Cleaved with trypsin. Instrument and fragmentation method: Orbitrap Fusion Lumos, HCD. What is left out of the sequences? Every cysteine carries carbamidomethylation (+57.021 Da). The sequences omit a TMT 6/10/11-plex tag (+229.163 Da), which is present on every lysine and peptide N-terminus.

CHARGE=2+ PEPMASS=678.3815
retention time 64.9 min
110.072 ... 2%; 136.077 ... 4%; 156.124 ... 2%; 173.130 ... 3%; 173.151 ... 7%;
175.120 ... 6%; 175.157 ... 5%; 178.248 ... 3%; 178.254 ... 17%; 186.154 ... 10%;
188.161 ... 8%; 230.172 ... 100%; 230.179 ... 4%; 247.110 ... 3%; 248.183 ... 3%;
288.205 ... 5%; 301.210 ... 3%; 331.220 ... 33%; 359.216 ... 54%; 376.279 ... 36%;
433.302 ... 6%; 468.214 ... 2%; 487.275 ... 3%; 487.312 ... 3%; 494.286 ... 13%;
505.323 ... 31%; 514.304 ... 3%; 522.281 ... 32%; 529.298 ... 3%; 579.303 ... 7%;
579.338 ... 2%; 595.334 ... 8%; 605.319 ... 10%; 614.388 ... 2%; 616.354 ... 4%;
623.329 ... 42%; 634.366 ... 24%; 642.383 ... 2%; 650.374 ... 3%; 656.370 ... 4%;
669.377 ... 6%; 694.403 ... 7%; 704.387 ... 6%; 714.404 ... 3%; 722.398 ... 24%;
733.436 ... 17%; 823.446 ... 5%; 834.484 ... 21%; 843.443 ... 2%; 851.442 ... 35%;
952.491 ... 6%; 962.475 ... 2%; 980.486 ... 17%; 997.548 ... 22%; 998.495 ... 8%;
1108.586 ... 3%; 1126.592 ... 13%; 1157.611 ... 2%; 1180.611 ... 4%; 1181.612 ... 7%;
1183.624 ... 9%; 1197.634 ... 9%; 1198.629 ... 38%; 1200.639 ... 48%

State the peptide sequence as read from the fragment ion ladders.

With m/z 678.3815 and charge 2+, the precursor has a neutral mass of 1354.748 Da.

y series | from C-terminus | start H2O + H+ (19.018):
y1 376.279: +357.261 = K(+229.16)
y2 505.323: +129.044 = E
y3 634.366: +129.043 = E
y4 733.436: +99.070 = V
y5 834.484: +101.048 = T
y6 997.548: +163.064 = Y
End of the y ladder to MH+: 358.21 = E with the terminal +229.16

b series read N-terminus first; origin at a proton (1.007):
b1 359.216: +358.209 = E with the terminal +229.16
b2 522.281: +163.065 = Y
b3 623.329: +101.048 = T
b4 722.398: +99.069 = V
b5 851.442: +129.044 = E
b6 980.486: +129.044 = E
Delta (MH+ - H2O - last b): 357.26 = K(+229.16)

So the match is EYTVEEK, and its mass works out to 1354.739 Da.

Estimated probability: 99%
Peak labels:
376.279 y(1)
505.323 y(2)
634.366 y(3)
733.436 y(4)
834.484 y(5)
997.548 y(6)
359.216 b(1)
522.281 b(2)
623.329 b(3)
722.398 b(4)
851.442 b(5)
980.486 b(6)
487.312 y(2)-18
616.354 y(3)-18
605.319 b(3)-18
704.387 b(4)-18
962.475 b(6)-18
331.220 a(1)
494.286 a(2)
595.334 a(3)
694.403 a(4)
823.446 a(5)
952.491 a(6)
669.377 p-18^2+
136.077 Imm-Y
230.172 tag ion